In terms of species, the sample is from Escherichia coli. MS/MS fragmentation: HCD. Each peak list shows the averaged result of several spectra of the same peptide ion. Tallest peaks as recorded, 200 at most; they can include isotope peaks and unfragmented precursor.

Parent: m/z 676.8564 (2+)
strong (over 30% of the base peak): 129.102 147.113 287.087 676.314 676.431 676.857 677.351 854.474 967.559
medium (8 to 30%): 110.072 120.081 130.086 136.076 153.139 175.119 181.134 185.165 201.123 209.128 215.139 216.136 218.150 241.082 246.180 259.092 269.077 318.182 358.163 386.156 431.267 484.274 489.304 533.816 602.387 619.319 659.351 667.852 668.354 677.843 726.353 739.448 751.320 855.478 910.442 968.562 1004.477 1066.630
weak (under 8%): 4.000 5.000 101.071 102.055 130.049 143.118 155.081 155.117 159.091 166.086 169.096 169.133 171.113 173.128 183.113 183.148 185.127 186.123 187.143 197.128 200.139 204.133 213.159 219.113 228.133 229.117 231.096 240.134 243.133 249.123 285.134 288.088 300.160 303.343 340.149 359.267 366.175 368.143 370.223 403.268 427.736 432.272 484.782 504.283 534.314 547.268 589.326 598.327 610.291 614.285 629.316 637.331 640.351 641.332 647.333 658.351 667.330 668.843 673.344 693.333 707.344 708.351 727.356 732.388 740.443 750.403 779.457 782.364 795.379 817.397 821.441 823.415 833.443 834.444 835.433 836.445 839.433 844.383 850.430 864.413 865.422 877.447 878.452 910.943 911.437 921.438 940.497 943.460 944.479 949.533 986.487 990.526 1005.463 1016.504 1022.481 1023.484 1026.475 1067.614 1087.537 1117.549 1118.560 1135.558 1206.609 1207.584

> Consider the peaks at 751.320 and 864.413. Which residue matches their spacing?
The gap equals 113.093 and corresponds to leucine or isoleucine (L/I), which has a residue mass of 113.084.

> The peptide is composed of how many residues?
The peptide has 12 residues.

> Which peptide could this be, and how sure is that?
{"[+42.0106]-DEVIDHLGTIAK": 0.99}

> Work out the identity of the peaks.
E immonium (102.055) | H immonium (110.072) | y1-H2O (129.102) | a1 (130.049) | y1-NH3 (130.086) | internal-LG-CO (143.118) | y1 (147.113) | internal-LG (171.113) | internal-IA (185.127) | internal-VI-CO (185.165) | internal-TI-CO (187.143) | internal-TI-H2O (197.128) | y2-H2O (200.139) | y2-NH3 (201.123) | internal-VI (213.159) | internal-TI (215.139) | y2 (218.150) | internal-EV (229.117) | a2 (259.092) | b2-H2O (269.077) | b2 (287.087) | b2 13C (288.088) | a3 (358.163) | internal-IDH (366.175) | b3-H2O (368.143) | y7++ (370.223) | b3 (386.156) | y8++ (427.736) | y5 (489.304) | y10++ (533.816) | y10++ 13C (534.314) | y11-H2O++ (589.326) | y6 (602.387) | parent-H2O++ (667.852) | parent-H2O++ 13C (668.354) | parent++ (676.857) | parent++ 13C (677.351) | parent++ 13C2 (677.843) | y7 (739.448) | y7 13C (740.443) | b6 (751.320) | y8 (854.474) | y8 13C (855.478) | b7 (864.413) | b7 13C (865.422) | b8 (921.438) | y9 (967.559) | y9 13C (968.562) | b9-H2O (1004.477) | b9-H2O 13C (1005.463) | b9 (1022.481) | b9 13C (1023.484) | y10 (1066.630) | b10-H2O (1117.549) | b10-H2O 13C (1118.560) | b10 (1135.558) | b11 (1206.609)

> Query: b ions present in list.
b2, b3, b6, b7, b8, b9, b10 and b11.

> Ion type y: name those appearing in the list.
y1, y2, y5, y6, y7, y8, y9 and y10.

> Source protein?
Chaperone protein HtpG (htpG, P0A6Z3), residues 88 to 99.

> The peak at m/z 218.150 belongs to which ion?
m/z 218.150 is assigned as y2, that is, the last 2 residues (AK), charge 1+.